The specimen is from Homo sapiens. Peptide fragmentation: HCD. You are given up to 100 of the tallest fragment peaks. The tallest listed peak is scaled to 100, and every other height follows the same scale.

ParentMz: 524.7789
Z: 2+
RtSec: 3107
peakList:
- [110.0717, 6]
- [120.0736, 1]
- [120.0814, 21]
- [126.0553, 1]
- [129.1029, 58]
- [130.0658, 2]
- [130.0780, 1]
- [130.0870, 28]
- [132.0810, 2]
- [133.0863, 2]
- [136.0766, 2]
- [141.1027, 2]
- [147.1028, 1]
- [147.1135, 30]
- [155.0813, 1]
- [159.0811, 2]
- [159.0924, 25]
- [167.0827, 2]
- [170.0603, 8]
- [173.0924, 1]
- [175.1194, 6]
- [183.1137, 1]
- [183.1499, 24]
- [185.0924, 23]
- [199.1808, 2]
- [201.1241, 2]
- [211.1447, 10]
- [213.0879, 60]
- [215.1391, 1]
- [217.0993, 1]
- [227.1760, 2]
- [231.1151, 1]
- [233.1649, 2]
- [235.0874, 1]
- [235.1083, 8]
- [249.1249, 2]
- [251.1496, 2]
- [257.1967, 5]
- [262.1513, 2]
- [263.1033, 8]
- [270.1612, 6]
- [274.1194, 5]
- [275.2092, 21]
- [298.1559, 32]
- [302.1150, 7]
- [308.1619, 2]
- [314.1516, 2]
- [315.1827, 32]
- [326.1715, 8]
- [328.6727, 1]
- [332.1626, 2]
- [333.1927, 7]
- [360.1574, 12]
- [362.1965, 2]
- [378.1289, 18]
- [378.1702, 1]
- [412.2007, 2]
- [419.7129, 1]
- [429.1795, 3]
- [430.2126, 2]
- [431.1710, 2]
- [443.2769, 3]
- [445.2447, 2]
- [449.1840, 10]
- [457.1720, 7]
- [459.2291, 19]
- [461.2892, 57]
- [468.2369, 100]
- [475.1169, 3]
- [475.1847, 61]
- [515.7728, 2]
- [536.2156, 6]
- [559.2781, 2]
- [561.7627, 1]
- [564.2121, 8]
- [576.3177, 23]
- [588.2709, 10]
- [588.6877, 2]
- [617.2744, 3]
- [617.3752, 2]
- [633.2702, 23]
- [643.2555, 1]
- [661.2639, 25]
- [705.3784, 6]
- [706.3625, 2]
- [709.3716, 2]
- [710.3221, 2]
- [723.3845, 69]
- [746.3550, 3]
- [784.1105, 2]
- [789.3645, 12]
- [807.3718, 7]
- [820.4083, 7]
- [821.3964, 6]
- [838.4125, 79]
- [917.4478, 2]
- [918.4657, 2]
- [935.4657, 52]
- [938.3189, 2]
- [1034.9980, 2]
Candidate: LPDFDWKK [high, 99%]
Calculated mass: 1047.5389 Da
Precursor mass error: +4.1 ppm
Intensity explained: 83%
Taxon: Homo sapiens
Order not fixed by the main ion series: none
What each peak is: 147.1135 y1, 275.2092 y2, 461.2892 y3, 576.3177 y4, 723.3845 y5, 362.1965 y5++, 838.4125 y6, 419.7129 y6++, 935.4657 y7, 468.2369 y7++, 211.1447 b2, 326.1715 b3, 588.2709 b5, 129.1029 y1-H2O, 130.0870 y1-NH3, 257.1967 y2-H2O, 443.2769 y3-H2O, 705.3784 y5-H2O, 706.3625 y5-NH3, 820.4083 y6-H2O, 917.4478 y7-H2O, 459.2291 y7-H2O++, 308.1619 b3-H2O, 183.1499 a2, 515.7728 precursor-H2O++, 185.0924 internal PD-CO, 213.0879 internal PD, 235.1083 internal DF-CO, 263.1033 internal DF, 274.1194 internal DW-CO, 302.1150 internal DW, 315.1827 internal WK, 360.1574 internal PDF, 378.1289 internal DFD, 430.2126 internal DWK, 449.1840 internal FDW, 475.1847 internal PDFD, 564.2121 internal DFDW, 661.2639 internal PDFDW, 789.3645 internal PDFDWK, 120.0814 imm(F), 159.0924 imm(W)